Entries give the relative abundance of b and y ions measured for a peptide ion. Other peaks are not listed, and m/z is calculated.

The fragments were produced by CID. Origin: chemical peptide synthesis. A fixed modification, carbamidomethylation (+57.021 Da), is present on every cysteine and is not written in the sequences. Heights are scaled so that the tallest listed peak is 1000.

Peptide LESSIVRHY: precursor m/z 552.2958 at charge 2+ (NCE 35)
182.081: 74 (y1)
243.134: 118 (b2)
319.140: 59 (y2)
344.200: 15 (y5++)
387.716: 15 (y6++)
417.198: 29 (b4)
431.233: 368 (y7++)
461.759: 1000 (b8++)
475.241: 103 (y3)
495.754: 853 (y8++)
530.282: 162 (b5)
574.310: 206 (y4)
687.394: 74 (y5)
774.426: 88 (y6)
785.452: 103 (b7)
861.458: 294 (y7)
922.510: 147 (b8)
990.500: 44 (y8)

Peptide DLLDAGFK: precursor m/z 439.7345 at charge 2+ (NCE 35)
147.113: 68 (y1)
211.624: 41 (y4++)
229.118: 392 (b2)
294.181: 41 (y2)
325.679: 122 (y6++)
342.202: 135 (b3)
351.203: 54 (y3)
382.221: 81 (y7++)
422.240: 514 (y4)
457.229: 54 (b4)
528.266: 54 (b5)
537.267: 432 (y5)
585.288: 27 (b6)
650.351: 1000 (y6)
732.356: 54 (b7)

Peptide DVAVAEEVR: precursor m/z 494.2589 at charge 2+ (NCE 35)
175.119: 80 (y1)
215.103: 450 (b2)
274.187: 70 (y2)
286.140: 380 (b3)
351.693: 10 (y6++)
385.208: 640 (b4)
387.211: 270 (y7++)
403.230: 90 (y3)
436.745: 20 (y8++)
456.245: 190 (b5)
532.273: 230 (y4)
585.288: 70 (b6)
603.310: 1000 (y5)
702.378: 330 (y6)
714.330: 70 (b7)
773.415: 650 (y7)
813.399: 150 (b8)

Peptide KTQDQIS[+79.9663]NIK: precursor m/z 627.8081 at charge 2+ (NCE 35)
230.150: 60 (b2)
260.197: 50 (y2)
301.151: 20 (b5++)
327.665: 20 (y5++)
357.693: 50 (b6++)
358.208: 50 (b3)
374.240: 180 (y3)
391.694: 30 (y6++)
441.192: 40 (b7++)
473.235: 1000 (b4)
498.213: 80 (b8++)
513.237: 60 (y8++)
541.238: 380 (y4)
554.755: 50 (b9++)
563.761: 110 (y9++)
601.294: 180 (b5)
654.322: 30 (y5)
714.378: 340 (b6)
782.381: 120 (y6)
881.376: 40 (b7)
897.408: 180 (y7)
995.419: 70 (b8)
1108.503: 190 (b9)
1126.514: 180 (y9)